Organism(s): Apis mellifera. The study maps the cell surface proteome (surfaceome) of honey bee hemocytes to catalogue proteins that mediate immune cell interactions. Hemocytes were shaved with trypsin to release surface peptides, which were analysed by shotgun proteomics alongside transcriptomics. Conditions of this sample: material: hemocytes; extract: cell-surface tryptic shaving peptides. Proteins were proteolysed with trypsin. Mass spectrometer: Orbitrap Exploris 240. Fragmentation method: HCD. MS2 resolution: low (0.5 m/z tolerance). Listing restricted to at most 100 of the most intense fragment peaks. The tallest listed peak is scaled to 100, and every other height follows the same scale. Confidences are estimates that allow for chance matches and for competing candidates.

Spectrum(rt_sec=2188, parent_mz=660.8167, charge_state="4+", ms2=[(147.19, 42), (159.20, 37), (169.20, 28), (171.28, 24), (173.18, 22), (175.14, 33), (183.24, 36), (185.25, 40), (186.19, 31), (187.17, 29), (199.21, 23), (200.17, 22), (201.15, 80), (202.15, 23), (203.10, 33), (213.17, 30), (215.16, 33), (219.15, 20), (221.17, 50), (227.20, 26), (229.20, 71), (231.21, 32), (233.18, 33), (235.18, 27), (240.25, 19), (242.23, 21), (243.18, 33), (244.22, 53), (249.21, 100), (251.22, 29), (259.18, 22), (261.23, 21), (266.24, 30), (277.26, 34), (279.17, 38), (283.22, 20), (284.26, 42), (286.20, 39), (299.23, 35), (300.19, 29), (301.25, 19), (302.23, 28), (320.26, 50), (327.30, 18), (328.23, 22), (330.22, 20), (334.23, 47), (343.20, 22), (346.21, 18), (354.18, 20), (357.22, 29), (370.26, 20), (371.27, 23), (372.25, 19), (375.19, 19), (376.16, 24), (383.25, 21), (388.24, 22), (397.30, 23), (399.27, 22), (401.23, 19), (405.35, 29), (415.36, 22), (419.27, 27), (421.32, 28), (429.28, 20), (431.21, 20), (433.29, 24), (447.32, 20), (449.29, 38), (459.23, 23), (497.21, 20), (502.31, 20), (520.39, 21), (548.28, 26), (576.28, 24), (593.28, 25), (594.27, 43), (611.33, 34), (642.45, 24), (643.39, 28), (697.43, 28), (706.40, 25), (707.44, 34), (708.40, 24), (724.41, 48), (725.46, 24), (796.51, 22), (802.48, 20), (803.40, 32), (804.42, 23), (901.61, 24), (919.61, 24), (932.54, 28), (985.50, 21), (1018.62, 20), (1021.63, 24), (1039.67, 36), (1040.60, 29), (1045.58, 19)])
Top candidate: QHSGSNLYDIEGSNVDQVNWLHK
Probability: 0.99
Modified residues: none
Formula: C114H170N34O39
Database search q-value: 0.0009
Order taken from the database: Q1-H2, S3-S5, Y8-V15, D16-Q17, N19-W20
Ions assigned: 147.19 y1, 159.20 Imm-W, 249.21 b5++ or b2-NH3, 266.24 b2, 284.26 y2, 397.30 y3, 497.21 b5, 593.28 b6-H2O, 594.27 b6-NH3, 611.33 b6, 697.43 y5, 706.40 b7-H2O, 724.41 b7, 725.46 b7 isotope, 796.51 y6, 985.50 b9-NH3, 1021.63 y8-H2O, 1039.67 y8, 1040.60 y8 isotope